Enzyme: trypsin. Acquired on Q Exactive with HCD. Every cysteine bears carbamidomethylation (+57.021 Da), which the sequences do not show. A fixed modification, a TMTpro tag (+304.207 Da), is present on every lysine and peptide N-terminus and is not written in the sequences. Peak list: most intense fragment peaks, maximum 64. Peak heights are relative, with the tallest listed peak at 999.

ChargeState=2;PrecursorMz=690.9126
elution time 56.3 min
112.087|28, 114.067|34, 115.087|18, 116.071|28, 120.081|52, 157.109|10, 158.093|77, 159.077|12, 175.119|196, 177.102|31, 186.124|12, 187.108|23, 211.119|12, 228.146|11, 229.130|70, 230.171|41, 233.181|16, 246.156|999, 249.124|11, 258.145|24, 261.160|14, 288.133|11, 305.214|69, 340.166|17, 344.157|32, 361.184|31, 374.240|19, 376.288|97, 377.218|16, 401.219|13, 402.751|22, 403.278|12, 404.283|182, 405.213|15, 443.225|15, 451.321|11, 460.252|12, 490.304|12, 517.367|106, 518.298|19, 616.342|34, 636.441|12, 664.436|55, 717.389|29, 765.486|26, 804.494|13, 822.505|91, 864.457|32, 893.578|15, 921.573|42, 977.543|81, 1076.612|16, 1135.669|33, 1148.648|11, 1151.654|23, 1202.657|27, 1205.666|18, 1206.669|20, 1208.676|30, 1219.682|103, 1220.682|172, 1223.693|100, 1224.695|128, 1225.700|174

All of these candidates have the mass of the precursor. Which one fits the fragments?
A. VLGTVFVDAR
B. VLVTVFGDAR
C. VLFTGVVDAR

C, VLFTGVVDAR.

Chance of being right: 99%
Fragment assignments: 112.087 = imm R-NH3, 120.081 = imm F, 157.109 = y1-H2O, 158.093 = y1-NH3, 159.077 = internal TG, 175.119 = y1, 228.146 = y2-H2O, 229.130 = y2-NH3, 246.156 = y2, 249.124 = internal FT, 258.145 = internal TGV, 261.160 = internal LF, 305.214 = whole tag, 344.157 = y3-NH3, 361.184 = y3, 376.288 = a1, 404.283 = b1, 405.213 = internal FTGV, 443.225 = y4-NH3, 460.252 = y4, 517.367 = b2, 616.342 = y6, 636.441 = a3, 664.436 = b3, 717.389 = y7, 765.486 = b4, 804.494 = b5-H2O, 822.505 = b5, 864.457 = y8, 893.578 = a6, 921.573 = b6, 977.543 = y9, 1135.669 = b8